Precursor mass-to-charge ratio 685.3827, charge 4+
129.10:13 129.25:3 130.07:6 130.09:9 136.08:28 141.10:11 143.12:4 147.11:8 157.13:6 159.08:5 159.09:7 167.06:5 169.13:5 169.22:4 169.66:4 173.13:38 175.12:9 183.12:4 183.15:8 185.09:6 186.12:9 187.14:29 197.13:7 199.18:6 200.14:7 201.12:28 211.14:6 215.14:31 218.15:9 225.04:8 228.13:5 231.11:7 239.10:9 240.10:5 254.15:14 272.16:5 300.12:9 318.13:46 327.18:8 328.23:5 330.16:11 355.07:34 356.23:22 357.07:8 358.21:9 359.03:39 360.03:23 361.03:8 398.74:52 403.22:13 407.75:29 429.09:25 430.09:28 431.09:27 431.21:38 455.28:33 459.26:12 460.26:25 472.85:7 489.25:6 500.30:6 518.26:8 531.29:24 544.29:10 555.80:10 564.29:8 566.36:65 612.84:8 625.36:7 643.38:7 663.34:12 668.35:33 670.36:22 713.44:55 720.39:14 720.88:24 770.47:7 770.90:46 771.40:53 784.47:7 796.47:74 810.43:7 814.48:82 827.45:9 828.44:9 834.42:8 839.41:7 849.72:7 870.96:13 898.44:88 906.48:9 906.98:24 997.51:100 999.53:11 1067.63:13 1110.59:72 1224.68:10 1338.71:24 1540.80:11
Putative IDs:
  [Carbamidomethyl]-KVAPLFTLASITTDIIVTEHANQAK, 0.85
Mods: carbamidomethylation on the N-terminus
Molecular formula: C123H204N32O38
Precursor mass error: +0.1 ppm
Bonds covered: 18 of 24
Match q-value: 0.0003
Source protein: Ceramide kinase (CERK, Q8TCT0)
Neutral mass: 2737.502 Da
Fragment matches: y1 147.11, y2 218.15, y4 460.26, y5 531.29, y6 668.35, y8 898.44, y9 997.51, y10 1110.59, y10(2+) 555.80, y12 1338.71, y14 1540.80, y14(2+) 770.90, y15(2+) 827.45, y16(2+) 870.96, y17(2+) 906.48, b1 186.12, b3 356.23, b5 566.36, b6 713.44, b7 814.48, b7(2+) 407.75, y1-18 129.10, y1-17 130.09, y2-18 200.14, y2-17 201.12, b7-18 796.47, b7-18(2+) 398.74, b8-18(2+) 455.28, b10-18 1067.63, a3 328.23, internal-AS 159.08, internal-PL-28 183.15, internal-TL-28 187.14, internal-TL-18 197.13, internal-PL 211.14, internal-TL 215.14, internal-LAS-18 254.15, internal-LAS 272.16, internal-TTD-18 300.12, internal-TTD 318.13, internal-TDI 330.16, internal-PLF 358.21, internal-SITT 403.22, internal-ITTD 431.21, internal-PLFT 459.26, internal-PLFTLA 643.38, y14(2+) M+1 771.40

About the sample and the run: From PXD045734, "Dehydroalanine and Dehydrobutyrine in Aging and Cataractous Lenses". The material is from Homo sapiens. Experimental condition: material: lens fiber cells; extract: urea-insoluble fraction. The digest was prepared with trypsin. Spectra were recorded on Q Exactive using HCD fragmentation.